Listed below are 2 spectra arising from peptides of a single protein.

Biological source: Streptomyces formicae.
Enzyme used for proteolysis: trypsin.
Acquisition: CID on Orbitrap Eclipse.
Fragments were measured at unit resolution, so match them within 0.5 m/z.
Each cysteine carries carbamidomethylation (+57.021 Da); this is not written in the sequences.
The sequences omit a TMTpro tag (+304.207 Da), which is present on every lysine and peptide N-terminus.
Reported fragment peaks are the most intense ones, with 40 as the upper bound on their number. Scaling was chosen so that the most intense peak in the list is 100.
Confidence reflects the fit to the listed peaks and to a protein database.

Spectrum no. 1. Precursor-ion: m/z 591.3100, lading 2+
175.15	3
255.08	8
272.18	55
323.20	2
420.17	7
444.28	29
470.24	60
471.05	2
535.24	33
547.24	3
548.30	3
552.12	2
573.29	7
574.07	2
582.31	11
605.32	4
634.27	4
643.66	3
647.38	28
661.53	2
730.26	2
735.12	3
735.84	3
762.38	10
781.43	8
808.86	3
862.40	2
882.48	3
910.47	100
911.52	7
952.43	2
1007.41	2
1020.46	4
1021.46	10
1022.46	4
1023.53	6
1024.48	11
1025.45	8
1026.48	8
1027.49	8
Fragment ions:
ion	m/z
y1	175.15
y2	272.18
y4	548.30
y5	647.38
y6	762.38
b1	420.17
b2	535.24
b3	634.27
b4	781.43
b5	910.47
b6	1007.41
y2-NH3	255.08
a5	882.48
precursor-H2O++	582.31
b5 M+1	911.52
Best hit: DDVFEPR [confident]

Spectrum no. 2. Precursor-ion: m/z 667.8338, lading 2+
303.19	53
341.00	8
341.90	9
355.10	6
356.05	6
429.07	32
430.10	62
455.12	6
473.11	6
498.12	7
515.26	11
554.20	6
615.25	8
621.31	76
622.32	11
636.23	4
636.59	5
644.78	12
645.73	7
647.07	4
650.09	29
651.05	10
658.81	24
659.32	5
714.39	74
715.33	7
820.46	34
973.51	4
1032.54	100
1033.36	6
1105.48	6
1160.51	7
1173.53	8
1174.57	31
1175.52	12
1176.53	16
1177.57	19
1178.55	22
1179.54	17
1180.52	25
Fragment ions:
ion	m/z
y3	303.19
y5	515.26
y7	714.39
y10	973.51
b4	621.31
b6	820.46
b8	1032.54
b10	1160.51
precursor-H2O++	658.81
b4 M+1	622.32
y7 M+1	715.33
b8 M+1	1033.36
Best hit: GSGDAQPDGAR [confident]

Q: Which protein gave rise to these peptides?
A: Cell envelope-associated transcriptional attenuator LytR-CpsA-Psr (KY5_3213, A0A291Q945).

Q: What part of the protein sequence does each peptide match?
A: GSGDAQPDGAR (17-27), DDVFEPR (74-80).

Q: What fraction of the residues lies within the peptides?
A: 4% coverage, from 18 of 453 residues.